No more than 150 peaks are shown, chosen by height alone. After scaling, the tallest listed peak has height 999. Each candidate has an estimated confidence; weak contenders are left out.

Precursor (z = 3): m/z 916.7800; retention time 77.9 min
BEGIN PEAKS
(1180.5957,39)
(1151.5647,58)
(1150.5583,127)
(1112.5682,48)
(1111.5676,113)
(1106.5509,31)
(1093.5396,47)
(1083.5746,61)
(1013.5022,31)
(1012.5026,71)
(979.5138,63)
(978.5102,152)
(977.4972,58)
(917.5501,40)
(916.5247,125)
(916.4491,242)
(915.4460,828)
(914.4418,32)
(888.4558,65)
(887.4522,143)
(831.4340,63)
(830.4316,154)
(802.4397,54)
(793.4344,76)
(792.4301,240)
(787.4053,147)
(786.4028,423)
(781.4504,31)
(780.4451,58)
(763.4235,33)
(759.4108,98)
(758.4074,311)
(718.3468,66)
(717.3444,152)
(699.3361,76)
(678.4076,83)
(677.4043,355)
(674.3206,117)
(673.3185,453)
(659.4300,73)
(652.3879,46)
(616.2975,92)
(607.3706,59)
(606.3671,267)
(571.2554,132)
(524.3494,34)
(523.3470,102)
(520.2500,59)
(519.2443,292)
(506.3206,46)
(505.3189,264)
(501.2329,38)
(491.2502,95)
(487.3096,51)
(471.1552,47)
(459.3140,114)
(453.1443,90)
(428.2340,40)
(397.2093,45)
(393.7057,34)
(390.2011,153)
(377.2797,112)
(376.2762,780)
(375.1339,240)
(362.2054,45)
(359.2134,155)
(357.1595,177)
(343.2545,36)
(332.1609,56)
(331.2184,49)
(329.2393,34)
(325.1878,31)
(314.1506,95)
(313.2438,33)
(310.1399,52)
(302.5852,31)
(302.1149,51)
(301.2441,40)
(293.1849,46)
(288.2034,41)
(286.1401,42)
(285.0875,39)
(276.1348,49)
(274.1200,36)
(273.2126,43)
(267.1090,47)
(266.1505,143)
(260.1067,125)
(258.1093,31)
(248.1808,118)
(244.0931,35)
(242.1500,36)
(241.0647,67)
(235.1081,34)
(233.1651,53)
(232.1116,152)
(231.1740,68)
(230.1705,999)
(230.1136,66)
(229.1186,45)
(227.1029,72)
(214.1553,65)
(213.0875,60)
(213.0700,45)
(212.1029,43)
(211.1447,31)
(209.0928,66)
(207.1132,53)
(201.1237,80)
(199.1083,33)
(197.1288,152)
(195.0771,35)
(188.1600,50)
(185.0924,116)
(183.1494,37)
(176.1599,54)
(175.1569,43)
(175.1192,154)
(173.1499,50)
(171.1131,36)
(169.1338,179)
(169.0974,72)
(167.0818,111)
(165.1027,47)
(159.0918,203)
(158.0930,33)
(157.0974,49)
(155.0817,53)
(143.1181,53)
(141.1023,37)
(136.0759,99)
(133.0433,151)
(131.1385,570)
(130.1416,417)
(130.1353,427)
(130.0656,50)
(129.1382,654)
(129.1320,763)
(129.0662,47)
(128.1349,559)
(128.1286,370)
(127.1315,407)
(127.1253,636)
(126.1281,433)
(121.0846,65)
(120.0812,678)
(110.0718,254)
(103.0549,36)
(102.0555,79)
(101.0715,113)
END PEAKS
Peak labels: {"376.2762": "y1 +K(tmt)", "505.3189": "y2 +E", "606.3671": "y3 +T", "677.4043": "y4 +A", "792.4301": "y5 +D", "978.5102": "y6 +W", "1093.5396": "y7 +D", "1150.5583": "y8 +G", "359.2134": "b1 +(tmt)-E", "519.2443": "b2 +C(cam)", "616.2975": "b3 +P", "673.3185": "b4 +G", "786.4028": "b5 +I", "1012.5026": "b7 +EP", "1111.5676": "b8 +V", "487.3096": "y2-H2O", "1106.5509": "y18-H2O^2+", "501.2329": "b2-H2O", "331.2184": "a1", "491.2502": "a2", "758.4074": "a5", "1083.5746": "a8", "286.1401": "internal-DLG", "357.1595": "internal-PVC(cam)", "375.1339": "internal-C(cam)VD", "397.2093": "internal-PGIE", "571.2554": "internal-PVC(cam)VD", "102.0555": "immonium E", "133.0433": "immonium C(cam)", "159.0918": "immonium W", "230.1705": "tag ion", "126.1281": "reporter", "127.1253": "reporter", "127.1315": "reporter", "128.1286": "reporter", "128.1349": "reporter", "129.1320": "reporter", "129.1382": "reporter", "130.1353": "reporter", "130.1416": "reporter", "131.1385": "reporter", "231.1740": "tag ion 13C", "377.2797": "y1 13C", "506.3206": "y2 13C", "520.2500": "b2 13C", "607.3706": "y3 13C", "674.3206": "b4 13C", "678.4076": "y4 13C", "759.4108": "a5 13C", "787.4053": "b5 13C", "793.4344": "y5 13C", "979.5138": "y6 13C", "1013.5022": "b7 13C", "1112.5682": "b8 13C", "1151.5647": "y8 13C"}
Best match: (tmt)-EC(cam)PGIEPVC(cam)VDLGDWDATEK(tmt) [high, 99%]
Modifications: a TMT 6/10/11-plex tag on the N-terminus, carbamidomethylation on C2, carbamidomethylation on C9 and a TMT 6/10/11-plex tag on K20 | Calculated mass: 2747.3188 Da | Matched intensity: 62% | Measured neutral mass: 2747.318 Da

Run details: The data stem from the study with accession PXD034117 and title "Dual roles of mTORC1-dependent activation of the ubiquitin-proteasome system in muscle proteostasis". In terms of species, the sample is from Mus musculus. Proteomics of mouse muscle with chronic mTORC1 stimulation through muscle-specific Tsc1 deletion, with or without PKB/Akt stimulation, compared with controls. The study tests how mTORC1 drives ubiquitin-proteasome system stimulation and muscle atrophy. Digestion: trypsin. The instrument used was Q Exactive HF.